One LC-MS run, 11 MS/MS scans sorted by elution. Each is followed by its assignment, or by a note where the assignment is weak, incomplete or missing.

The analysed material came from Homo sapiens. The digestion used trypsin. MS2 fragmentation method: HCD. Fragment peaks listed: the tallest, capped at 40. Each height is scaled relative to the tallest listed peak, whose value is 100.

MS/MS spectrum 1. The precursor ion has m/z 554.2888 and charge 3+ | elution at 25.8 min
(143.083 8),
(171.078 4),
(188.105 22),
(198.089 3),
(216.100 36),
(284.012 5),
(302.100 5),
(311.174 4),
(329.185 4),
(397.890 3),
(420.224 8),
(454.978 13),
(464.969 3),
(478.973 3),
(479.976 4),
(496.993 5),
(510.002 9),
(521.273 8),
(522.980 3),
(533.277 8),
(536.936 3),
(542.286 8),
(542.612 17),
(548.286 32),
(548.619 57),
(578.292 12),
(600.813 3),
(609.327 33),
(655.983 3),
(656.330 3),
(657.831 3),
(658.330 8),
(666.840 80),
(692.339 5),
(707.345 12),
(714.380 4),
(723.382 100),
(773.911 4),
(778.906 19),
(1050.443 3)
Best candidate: NTLDLRQQNGTASSR
Assignment confidence: almost certain
Calculated mass: 1659.8289 Da; Bond coverage: 8 of 14; Taxon: Homo sapiens; Order not fixed by the main ion series: L5-Q8, A12-R15
Marked peaks: {"y13++": 723.382, "y12++": 666.840, "prec-H2O+++ isotope": 548.619, "b2": 216.100, "y11++": 609.327, "prec-H2O+++": 548.286, "a2": 188.105, "y6": 578.292, "b9++": 542.286, "y12-NH3++": 658.330, "y5": 521.273, "b9-H2O++": 533.277, "y4": 420.224, "y7": 692.339, "b3-H2O": 311.174, "y14++": 773.911, "y13-H2O++": 714.380, "b3": 329.185, "b2-H2O": 198.089, "y12-H2O++": 657.831, "y11-NH3++": 600.813}

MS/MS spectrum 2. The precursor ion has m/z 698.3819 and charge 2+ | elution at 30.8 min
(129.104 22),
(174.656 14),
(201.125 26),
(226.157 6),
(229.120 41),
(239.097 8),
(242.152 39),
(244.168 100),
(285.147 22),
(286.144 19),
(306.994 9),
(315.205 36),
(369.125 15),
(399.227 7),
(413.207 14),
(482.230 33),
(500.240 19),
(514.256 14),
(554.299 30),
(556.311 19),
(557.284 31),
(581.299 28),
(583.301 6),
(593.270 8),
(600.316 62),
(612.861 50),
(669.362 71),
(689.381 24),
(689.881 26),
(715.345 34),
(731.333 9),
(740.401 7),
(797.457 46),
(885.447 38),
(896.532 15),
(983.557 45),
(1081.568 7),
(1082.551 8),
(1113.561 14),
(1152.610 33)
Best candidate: [+42.0106]-ELQSVKPQEAPK
Assignment confidence: almost certain
Calculated mass: 1394.7405 Da; Bond coverage: 8 of 11; Taxon: Homo sapiens; Order not fixed by the main ion series: P7-E9, P11-K12
Marked peaks: {"y2": 244.168, "y6": 669.362, "y11++": 612.861, "y7": 797.457, "y9": 983.557, "int. LQ": 242.152, "y3": 315.205, "b4-H2O": 482.230, "b10": 1152.610, "y5-H2O": 554.299, "b5-H2O": 581.299, "prec-NH3++": 689.881, "prec-H2O++": 689.381, "y1-H2O": 129.104, "b2": 285.147, "y10++": 556.311, "b4": 500.240, "y8": 896.532, "b3": 413.207, "y7++": 399.227, "b9": 1081.568, "y2-H2O": 226.157}

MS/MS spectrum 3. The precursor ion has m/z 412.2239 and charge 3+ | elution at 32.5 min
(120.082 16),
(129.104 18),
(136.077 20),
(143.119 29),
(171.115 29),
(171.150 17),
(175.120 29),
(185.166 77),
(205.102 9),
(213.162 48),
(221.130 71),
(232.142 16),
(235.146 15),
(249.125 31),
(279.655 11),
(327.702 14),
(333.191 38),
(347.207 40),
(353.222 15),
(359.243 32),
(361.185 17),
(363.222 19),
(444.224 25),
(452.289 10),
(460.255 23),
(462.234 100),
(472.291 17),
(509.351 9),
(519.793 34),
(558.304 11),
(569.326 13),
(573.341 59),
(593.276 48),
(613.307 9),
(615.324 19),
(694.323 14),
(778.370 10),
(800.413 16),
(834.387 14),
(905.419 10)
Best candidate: VLVASATMDTAR
Assignment confidence: almost certain
Calculated mass: 1233.6387 Da; Bond coverage: 6 of 11; Taxon: Homo sapiens; Order not fixed by the main ion series: V1-L2, V3-A6, T10-A11
Marked peaks: {"y4": 462.234, "a2": 185.166, "y5": 593.276, "b2": 213.162, "y3": 347.207, "y1": 175.120, "y4-H2O": 444.224, "y6": 694.323, "y8-H2O": 834.387, "b5-H2O": 452.289, "y9-H2O": 905.419}

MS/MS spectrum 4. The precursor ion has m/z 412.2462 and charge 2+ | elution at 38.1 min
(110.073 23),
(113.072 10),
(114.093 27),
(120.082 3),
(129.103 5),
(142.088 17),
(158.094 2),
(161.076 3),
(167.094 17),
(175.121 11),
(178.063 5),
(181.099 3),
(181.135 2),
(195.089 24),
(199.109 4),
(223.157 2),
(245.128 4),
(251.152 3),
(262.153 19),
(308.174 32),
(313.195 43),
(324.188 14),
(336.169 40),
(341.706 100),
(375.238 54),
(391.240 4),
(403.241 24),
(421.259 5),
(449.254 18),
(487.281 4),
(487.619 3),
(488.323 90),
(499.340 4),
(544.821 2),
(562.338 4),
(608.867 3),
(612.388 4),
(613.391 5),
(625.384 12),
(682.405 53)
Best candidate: [+42.0106]-VGHLLSR
Assignment confidence: almost certain
Calculated mass: 822.4712 Da; Bond coverage: 6 of 6; Taxon: Homo sapiens; Order not fixed by the main ion series: none
Marked peaks: {"y6++": 341.706, "y4": 488.323, "y3": 375.238, "y6": 682.405, "y5++": 313.195, "b3": 336.169, "a3": 308.174, "a1": 114.093, "prec-H2O++": 403.241, "int. GH": 195.089, "imm(H)": 110.073, "y2": 262.153, "b4": 449.254, "b1": 142.088, "int. GH-CO": 167.094, "y5": 625.384, "y1": 175.121, "a4": 421.259, "y2-NH3": 245.128, "b5": 562.338, "b2": 199.109, "b2-H2O": 181.099, "int. HL": 251.152, "y1-NH3": 158.094, "int. HL-CO": 223.157}

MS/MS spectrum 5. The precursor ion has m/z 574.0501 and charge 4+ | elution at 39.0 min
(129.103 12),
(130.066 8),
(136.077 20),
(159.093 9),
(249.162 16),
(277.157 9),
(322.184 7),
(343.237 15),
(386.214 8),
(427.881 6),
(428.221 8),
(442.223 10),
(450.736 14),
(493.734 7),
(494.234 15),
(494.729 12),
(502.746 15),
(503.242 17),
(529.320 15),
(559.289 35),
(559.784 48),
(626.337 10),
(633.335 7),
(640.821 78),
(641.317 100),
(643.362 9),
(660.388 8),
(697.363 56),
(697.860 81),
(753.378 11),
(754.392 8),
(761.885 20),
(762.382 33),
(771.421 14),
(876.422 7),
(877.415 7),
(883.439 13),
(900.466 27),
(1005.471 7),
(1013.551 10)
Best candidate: KTLWNQELYIQQDNSERK
Assignment confidence: almost certain
Calculated mass: 2292.1499 Da; Bond coverage: 10 of 17; Taxon: Homo sapiens; Order not fixed by the main ion series: K1-L3, Q12-D13, N14-K18
Marked peaks: {"y10++ isotope": 641.317, "y11++ isotope": 697.860, "y10++": 640.821, "y11++": 697.363, "y9++": 559.289, "y12++ isotope": 762.382, "b7": 900.466, "imm(Y)": 136.077, "y12++": 761.885, "int. LY-CO": 249.162, "b3": 343.237, "b4": 529.320, "y8-NH3++": 494.234, "y8++": 502.746, "b6": 771.421, "b7++": 450.736, "b7-NH3": 883.439, "y1-H2O": 129.103, "y12-NH3++": 753.378, "b8": 1013.551, "b5-NH3": 626.337, "b7-NH3++": 442.223, "int. LY": 277.157, "b5": 643.362, "imm(W)": 159.093, "b6++": 386.214, "b6-NH3": 754.392, "b5++": 322.184, "y7": 876.422, "y5": 633.335}

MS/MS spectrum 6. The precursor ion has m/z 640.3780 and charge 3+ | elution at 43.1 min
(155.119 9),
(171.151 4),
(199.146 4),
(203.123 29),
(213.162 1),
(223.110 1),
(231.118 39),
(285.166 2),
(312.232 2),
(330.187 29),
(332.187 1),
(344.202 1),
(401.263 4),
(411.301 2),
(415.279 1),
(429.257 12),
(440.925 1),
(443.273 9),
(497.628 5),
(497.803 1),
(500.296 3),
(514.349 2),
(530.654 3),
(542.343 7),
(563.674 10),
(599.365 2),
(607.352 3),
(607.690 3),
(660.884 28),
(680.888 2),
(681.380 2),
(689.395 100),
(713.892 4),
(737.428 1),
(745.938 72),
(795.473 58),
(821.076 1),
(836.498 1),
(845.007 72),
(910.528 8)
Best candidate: VMVVLGPQTGRVGHLLSR
Assignment confidence: highly likely
Calculated mass: 1918.0935 Da; Bond coverage: 7 of 17; Taxon: Homo sapiens; Order not fixed by the main ion series: P7-T9, G10-R18
Marked peaks: {"y13++": 689.395, "y14++": 745.938, "y16++": 845.007, "y15++": 795.473, "b2": 231.118, "a2": 203.123, "b3": 330.187, "y12++": 660.884, "b4": 429.257, "y16+++": 563.674, "int. MVVL": 443.273, "y17++": 910.528, "b5": 542.343, "a4": 401.263, "int. VV-CO": 171.151, "int. VV": 199.146, "y17+++ isotope": 607.690, "y15+++": 530.654, "y17+++": 607.352, "b6": 599.365, "y13-NH3++": 680.888, "a5": 514.349, "int. VVL": 312.232, "y9++": 497.803, "y16-NH3++": 836.498, "int. VL": 213.162, "y14-NH3++": 737.428}

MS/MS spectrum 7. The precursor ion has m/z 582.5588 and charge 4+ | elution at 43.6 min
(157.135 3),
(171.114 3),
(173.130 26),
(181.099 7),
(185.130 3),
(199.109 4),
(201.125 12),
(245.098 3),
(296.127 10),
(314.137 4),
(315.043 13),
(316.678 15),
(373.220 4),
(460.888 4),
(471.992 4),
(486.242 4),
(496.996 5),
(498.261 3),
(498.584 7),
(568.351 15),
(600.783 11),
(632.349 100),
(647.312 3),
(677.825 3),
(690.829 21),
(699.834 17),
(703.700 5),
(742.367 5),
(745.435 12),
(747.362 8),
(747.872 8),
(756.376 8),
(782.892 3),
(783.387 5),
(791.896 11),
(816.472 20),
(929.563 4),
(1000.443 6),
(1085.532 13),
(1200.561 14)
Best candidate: SLEERENAGVDPTLAIPM[+15.9949]IQK
Assignment confidence: highly likely
Calculated mass: 2326.1839 Da; Bond coverage: 7 of 20; Taxon: Homo sapiens; Order not fixed by the main ion series: S1-L2, E3-V10, P12-T13, P17-K21
Marked peaks: {"y5": 632.349, "a2": 173.130, "b13-H2O++": 690.829, "y7": 816.472, "b13++": 699.834, "y5-CH4SO": 568.351, "y5++": 316.678, "b11": 1200.561, "b10": 1085.532, "y6": 745.435, "b2": 201.125, "b11++": 600.783, "b15++": 791.896, "int. DPT-H2O": 296.127, "b14++": 756.376, "int. PT-H2O": 181.099, "b15-NH3++": 783.387, "y6++": 373.220, "int. DPT": 314.137, "int. PM[+15.9949]IQ": 486.242, "int. PT": 199.109, "y8": 929.563, "int. PT-CO": 171.114, "int. LA-CO": 157.135, "int. LA": 185.130, "b15-H2O++": 782.892, "int. PM[+15.9949]": 245.098}

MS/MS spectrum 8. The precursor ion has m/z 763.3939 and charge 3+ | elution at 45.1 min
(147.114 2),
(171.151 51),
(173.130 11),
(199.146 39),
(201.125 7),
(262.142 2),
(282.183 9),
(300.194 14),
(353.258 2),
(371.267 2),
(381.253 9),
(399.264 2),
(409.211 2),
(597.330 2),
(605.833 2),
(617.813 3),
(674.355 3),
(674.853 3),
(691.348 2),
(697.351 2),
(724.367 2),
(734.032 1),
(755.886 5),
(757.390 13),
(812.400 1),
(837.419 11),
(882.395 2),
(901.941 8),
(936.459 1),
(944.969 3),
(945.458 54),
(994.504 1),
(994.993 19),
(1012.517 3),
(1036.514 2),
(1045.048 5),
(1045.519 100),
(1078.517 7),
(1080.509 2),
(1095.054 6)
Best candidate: VVTVSEYYLRPVSQ[+0.9840]QEFDK
Assignment confidence: about even
Next best: VVTVSEYYLRPVSQQ[+0.9840]EFDK (about even)
The doubt is over which residue is modified.
Taxon: Homo sapiens
Marked peaks for the first candidate: {"y17++": 1045.519, "y15++": 945.458, "a2": 171.151, "b2": 199.146, "y16++": 994.993, "b3": 300.194, "prec-H2O+++": 757.390, "int. VT-CO": 173.130, "y13++": 837.419, "b3-H2O": 282.183, "b4-H2O": 381.253, "y14++": 901.941, "int. VT": 201.125, "y9": 1078.517, "y18++": 1095.054, "y12++": 755.886, "y10++": 617.813, "y11++ isotope": 674.853, "y11++": 674.355, "b4": 399.264, "y17-H2O++": 1036.514, "y2": 262.142, "y3": 409.211, "y17+++": 697.351, "b6-H2O": 597.330, "y1": 147.114, "a4": 371.267, "b10++": 605.833, "y7": 882.395, "y15-H2O++": 936.459}

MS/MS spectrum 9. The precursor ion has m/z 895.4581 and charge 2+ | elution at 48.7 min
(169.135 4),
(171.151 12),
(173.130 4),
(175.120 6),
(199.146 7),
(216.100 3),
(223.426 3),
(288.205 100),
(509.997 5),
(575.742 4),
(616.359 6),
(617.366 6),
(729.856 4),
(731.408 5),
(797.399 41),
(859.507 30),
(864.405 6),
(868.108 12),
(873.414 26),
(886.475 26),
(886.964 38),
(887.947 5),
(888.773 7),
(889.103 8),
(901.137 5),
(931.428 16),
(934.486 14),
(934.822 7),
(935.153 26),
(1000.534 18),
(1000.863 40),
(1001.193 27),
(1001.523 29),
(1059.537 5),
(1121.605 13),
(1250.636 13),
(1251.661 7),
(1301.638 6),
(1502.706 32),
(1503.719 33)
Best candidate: PVSQQEFDKNTLDLR
Assignment confidence: highly likely
Calculated mass: 1788.9006 Da; Bond coverage: 8 of 14; Taxon: Homo sapiens; Order not fixed by the main ion series: P1-V2, S3-Q5, F7-D8, T11-D13
Marked peaks: {"y2": 288.205, "y13++": 797.399, "prec-NH3++": 886.964, "b13 isotope": 1503.719, "b13": 1502.706, "y7": 859.507, "b8": 931.428, "y9": 1121.605, "y10": 1250.636, "y1": 175.120, "y5": 617.366, "y6": 731.408, "a2": 169.135, "int. SQ": 216.100}

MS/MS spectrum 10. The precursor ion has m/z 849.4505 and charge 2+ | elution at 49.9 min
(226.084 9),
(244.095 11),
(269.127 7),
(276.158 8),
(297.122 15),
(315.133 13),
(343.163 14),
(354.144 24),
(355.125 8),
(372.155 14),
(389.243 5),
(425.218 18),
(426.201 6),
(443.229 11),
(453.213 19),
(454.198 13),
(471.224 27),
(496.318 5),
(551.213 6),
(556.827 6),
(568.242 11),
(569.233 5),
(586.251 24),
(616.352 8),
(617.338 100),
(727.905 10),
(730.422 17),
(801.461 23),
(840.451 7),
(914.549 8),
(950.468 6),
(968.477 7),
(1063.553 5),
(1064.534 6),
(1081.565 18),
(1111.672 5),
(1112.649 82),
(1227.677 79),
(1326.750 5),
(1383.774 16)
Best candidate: ENAGVDPTLAIPMIQ[+0.9840]K
Assignment confidence: almost certain
Calculated mass: 1696.8706 Da; Bond coverage: 11 of 15; Taxon: Homo sapiens; Order not fixed by the main ion series: E1-N2, P7-T8, P12-M13, Q15-K16
Marked peaks: {"y5": 617.338, "y10": 1112.649, "y11": 1227.677, "b5": 471.224, "b4-H2O": 354.144, "b6": 586.251, "y7": 801.461, "b5-H2O": 453.213, "b11": 1081.565, "y6": 730.422, "y13": 1383.774, "b3-H2O": 297.122, "b4": 372.155, "int. AGVD": 343.163, "b5-NH3": 454.198, "b3": 315.133, "a5": 443.229, "b2": 244.095, "b6-H2O": 568.242, "y14++": 727.905, "b2-H2O": 226.084, "y8": 914.549, "b4-NH3": 355.125, "y2": 276.158, "prec-H2O++": 840.451, "b10": 968.477, "b11-NH3": 1064.534, "y10++": 556.827, "b10-H2O": 950.468, "int. PTLAI": 496.318, "y12": 1326.750, "y3": 389.243, "b11-H2O": 1063.553}

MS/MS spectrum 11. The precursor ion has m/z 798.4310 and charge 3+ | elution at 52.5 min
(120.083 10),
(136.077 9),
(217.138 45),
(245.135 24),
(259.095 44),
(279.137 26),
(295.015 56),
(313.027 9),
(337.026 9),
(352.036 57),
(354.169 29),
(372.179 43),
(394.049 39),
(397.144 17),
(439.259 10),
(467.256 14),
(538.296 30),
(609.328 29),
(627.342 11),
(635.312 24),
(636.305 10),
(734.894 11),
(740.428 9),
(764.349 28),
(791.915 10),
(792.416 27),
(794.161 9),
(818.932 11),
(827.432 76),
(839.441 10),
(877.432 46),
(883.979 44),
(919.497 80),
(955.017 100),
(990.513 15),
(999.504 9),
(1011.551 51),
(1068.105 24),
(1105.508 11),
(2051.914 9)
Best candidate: EELLAAIANHQ[+0.9840]VLIIEGETGSGK
Assignment confidence: highly likely
Next best: EELLAAIAN[+0.9840]HQVLIIEGETGSGK (less likely)
The doubt is over which residue is modified.
Calculated mass: 2392.2486 Da; Bond coverage: 12 of 22; Taxon: Homo sapiens; Order not fixed by the main ion series: H10-L13, G17-K23
Marked peaks for the first candidate: {"y19++": 955.017, "y18++": 919.497, "y16++": 827.432, "y20++": 1011.551, "y9": 877.432, "b2": 259.095, "y17++": 883.979, "b3": 372.179, "b5-H2O": 538.296, "b6-H2O": 609.328, "b3-H2O": 354.169, "y8": 764.349, "y21++": 1068.105, "y7": 635.312, "y10": 990.513, "b4-H2O": 467.256, "y16-NH3++": 818.932, "y14++": 734.894, "b6": 627.342, "y15++": 791.915, "b7": 740.428}